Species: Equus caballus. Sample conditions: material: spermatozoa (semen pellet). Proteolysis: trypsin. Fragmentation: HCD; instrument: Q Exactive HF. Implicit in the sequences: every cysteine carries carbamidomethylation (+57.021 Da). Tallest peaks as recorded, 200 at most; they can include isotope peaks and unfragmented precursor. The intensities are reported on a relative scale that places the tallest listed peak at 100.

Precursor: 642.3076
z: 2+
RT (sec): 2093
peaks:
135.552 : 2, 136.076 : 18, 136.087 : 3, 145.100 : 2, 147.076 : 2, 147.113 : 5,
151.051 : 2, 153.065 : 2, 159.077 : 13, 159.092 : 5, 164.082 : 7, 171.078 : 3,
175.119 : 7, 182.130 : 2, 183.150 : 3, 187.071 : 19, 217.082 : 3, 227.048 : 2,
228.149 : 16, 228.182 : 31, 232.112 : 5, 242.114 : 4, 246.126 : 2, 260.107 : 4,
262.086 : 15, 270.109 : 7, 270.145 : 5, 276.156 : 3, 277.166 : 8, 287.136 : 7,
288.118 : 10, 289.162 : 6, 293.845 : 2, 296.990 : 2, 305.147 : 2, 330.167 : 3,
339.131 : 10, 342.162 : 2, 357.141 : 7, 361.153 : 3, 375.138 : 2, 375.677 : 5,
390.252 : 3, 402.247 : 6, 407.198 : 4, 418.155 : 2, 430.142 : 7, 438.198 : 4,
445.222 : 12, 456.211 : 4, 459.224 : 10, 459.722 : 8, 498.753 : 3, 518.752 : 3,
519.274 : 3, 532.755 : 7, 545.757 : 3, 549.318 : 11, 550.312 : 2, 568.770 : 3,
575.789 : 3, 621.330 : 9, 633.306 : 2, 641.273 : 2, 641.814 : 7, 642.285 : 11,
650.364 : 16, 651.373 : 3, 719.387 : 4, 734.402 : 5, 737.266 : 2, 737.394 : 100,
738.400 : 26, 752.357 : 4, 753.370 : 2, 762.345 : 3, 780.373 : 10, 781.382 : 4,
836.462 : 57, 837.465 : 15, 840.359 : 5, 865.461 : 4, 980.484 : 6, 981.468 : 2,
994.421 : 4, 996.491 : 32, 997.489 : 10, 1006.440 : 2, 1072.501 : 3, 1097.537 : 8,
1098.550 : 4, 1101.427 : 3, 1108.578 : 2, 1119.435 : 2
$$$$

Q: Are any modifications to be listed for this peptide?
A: No reportable modification.

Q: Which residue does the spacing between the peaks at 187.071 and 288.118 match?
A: Observed difference: 101.047. Matching residue: threonine (T). Residue mass: 101.048.

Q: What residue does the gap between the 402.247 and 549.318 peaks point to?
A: gap=147.071; residue=phenylalanine (F); residue mass=147.068

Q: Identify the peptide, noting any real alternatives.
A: DATCVSTFLNR (confidence 0.99)

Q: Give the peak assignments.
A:
737.394 → y6
836.462 → y7
996.491 → y8
738.400 → y6 isotope
187.071 → b2
650.364 → y5
262.086 → int TC
837.465 → y7 isotope
159.077 → a2
549.318 → y4
997.489 → y8 isotope
288.118 → b3
1097.537 → y9
270.109 → b3-18
430.142 → b4-18
175.119 → y1
289.162 → y2
402.247 → y3
232.112 → int CV-28
260.107 → int CV
719.387 → y6-18
1098.550 → y9 isotope
575.789 → y10-18^2
651.373 → y5 isotope
498.753 → y8^2
361.153 → int TCV
633.306 → precursor-18^2

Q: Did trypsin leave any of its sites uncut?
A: Missed cleavages: none.

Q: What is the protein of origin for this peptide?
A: Disintegrin and metalloproteinase domain-containing protein 5-like (A0A3Q2LQL9), residues 568 to 578 (not unique: other genes encoding it, 1).